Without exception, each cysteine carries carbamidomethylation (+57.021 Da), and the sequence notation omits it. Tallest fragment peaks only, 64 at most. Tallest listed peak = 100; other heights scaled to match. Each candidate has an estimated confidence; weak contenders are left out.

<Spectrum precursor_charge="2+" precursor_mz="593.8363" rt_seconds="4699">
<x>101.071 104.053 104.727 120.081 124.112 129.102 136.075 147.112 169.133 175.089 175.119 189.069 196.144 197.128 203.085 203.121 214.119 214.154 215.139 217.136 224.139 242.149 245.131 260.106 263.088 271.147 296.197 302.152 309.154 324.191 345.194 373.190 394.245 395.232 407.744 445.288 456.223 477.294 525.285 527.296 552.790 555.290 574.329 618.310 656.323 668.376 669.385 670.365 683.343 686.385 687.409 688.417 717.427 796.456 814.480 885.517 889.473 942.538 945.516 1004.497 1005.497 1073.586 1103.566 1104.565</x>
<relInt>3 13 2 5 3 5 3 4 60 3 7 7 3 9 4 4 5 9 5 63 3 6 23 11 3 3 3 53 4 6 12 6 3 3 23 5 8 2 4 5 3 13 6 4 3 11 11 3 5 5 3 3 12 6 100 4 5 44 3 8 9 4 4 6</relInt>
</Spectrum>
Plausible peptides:
- LMGAPPNFVIK (99%)
PTMs: none | Calculated mass: 1185.6580 Da | Explained intensity: 63% | Bonds covered: 6 of 10 | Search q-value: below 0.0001 | Organism: Marchantia polymorpha | Precursor neutral mass: 1185.658 Da
Labelled peaks: 147.112 y1 | 717.427 y6 | 814.480 y7 | 407.744 y7 2+ | 885.517 y8 | 942.538 y9 | 1073.586 y10 | 245.131 b2 | 302.152 b3 | 373.190 b4 | 129.102 y1-H2O | 217.136 a2 | 345.194 a4 | 189.069 internal MG | 260.106 internal MGA | 309.154 internal PPN | 456.223 internal PPNF | 555.290 internal PPNFV | 668.376 internal PPNFVI | 104.053 imm. M | 120.081 imm. F

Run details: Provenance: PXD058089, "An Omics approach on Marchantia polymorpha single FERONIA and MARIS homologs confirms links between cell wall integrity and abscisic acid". The sample under study is from Marchantia polymorpha. Sample conditions: run type: fraction series; material: thallus with rhizoids; pooled conditions: Tak-1, Tak-2, Mpfer-1, Mpmri-1; extract: strong cation exchange fractionation; fraction: SCX fraction 8. The digest was prepared with trypsin. Fragmentation by HCD; spectra measured on Q Exactive Plus.